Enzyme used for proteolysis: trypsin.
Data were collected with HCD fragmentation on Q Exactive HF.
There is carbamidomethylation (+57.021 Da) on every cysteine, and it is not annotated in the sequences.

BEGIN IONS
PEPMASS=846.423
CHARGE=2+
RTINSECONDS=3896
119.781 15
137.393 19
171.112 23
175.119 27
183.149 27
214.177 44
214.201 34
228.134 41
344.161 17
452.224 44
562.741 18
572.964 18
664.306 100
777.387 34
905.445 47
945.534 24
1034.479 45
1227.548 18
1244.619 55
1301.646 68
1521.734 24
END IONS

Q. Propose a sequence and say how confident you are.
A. VAGYGPIEQLPDYNR
Conf.: 99%

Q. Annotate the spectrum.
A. y(1) (175.119), y(3) (452.224), y(5) (664.306), y(6) (777.387), y(7) (905.445), y(8) (1034.479), y(10) (1244.619), y(11) (1301.646), y(13) (1521.734), b(2) (171.112), b(3) (228.134)

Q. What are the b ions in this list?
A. b2 and b3.